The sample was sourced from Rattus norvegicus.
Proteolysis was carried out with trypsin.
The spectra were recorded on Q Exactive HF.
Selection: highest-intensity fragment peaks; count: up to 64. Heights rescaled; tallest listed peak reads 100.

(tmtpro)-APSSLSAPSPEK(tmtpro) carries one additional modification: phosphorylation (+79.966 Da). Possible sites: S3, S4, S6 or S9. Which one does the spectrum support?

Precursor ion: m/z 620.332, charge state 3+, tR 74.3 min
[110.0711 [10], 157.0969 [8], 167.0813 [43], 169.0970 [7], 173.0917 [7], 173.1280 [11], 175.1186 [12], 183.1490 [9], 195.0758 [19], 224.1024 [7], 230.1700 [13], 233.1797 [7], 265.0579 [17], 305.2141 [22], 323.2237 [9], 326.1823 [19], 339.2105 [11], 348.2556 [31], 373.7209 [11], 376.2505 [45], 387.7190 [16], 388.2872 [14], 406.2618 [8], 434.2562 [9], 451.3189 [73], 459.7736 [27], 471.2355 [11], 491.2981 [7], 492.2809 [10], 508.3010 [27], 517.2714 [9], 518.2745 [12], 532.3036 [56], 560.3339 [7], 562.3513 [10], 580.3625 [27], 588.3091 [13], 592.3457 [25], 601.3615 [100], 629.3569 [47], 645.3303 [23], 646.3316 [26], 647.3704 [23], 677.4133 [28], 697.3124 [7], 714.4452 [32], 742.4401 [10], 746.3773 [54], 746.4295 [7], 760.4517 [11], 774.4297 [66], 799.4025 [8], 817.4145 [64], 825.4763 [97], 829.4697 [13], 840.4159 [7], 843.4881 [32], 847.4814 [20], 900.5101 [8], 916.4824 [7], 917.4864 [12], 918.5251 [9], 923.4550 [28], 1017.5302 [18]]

The peptide is (tmtpro)-APSSLSAPS(ph)PEK(tmtpro); the site is S9. S9 accounts for y5^2 at 471.2355, b6 at 847.4814 and b7 at 918.5251, which S6 cannot do. The assignment to S9 agrees with y5^2 at 471.2355, b4 at 647.3704 and b6 at 847.4814, while the assignment to S4 does not. Evidence: y5^2 at 471.2355, b4 at 647.3704 and b6 at 847.4814. Fits S9. Does not fit S3.

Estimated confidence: confident
Identified fragments:
mz,ion
451.3189,y1
629.3569,b4-H2O
376.2505,b1
843.4881,y5-H3PO4
348.2556,a1
677.4133,y3
923.4550,y5-H2O
580.3625,y2
647.3704,b4
305.2141,intact tag
847.4814,b6
829.4697,b6-H2O
373.7209,y4-H3PO4^2
471.2355,y5^2
760.4517,b5
339.2105,y3^2
742.4401,b5-H2O
562.3513,y2-H2O
918.5251,b7
900.5101,b7-H2O
746.4295,y4-H3PO4
560.3339,b3